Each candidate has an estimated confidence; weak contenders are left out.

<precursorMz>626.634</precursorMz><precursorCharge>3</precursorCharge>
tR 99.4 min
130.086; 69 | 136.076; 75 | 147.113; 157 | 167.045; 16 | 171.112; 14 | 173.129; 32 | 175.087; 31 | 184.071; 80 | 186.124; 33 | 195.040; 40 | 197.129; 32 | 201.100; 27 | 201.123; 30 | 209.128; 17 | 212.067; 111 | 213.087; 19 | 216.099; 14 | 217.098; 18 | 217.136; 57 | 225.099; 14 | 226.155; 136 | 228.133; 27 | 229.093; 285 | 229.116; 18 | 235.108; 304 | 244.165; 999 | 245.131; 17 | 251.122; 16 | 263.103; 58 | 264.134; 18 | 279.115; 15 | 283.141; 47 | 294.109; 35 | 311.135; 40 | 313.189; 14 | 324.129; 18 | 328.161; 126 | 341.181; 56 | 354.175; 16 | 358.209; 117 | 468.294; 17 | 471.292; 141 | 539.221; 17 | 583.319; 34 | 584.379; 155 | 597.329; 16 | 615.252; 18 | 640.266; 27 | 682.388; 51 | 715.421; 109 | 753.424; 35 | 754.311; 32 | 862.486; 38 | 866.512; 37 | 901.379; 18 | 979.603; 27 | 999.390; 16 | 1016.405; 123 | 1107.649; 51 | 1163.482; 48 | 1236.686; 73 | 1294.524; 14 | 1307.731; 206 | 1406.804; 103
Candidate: DFNTHSQADFMILNPK (confident)
Modified residues: none | Elemental formula: C83H124N22O26S | Cleavages seen: 10 of 15 | Order not fixed by the main ion series: D1-F2, N3-H5, S6-A8
Annotated peaks: 244.165 is y2, 235.108 is a2, 147.113 is y1, 584.379 is y5, 471.292 is y4, 226.155 is y2-H2O, 1016.405 is b9, 358.209 is y3, 715.421 is y6, 130.086 is y1-NH3, 263.103 is b2, 217.136 is internal MI-CO, 341.181 is y3-NH3, 1163.482 is b10, 862.486 is y7, 228.133 is internal LN, 901.379 is b8, 615.252 is b5, 245.131 is internal MI, 999.390 is b9-NH3, 251.122 is internal FM-CO, 279.115 is internal FM, 216.099 is internal NT, 1294.524 is b11, 225.099 is internal HS

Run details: Experimental condition: organism: Helicobacter pylori. Protein digestion was performed with trypsin.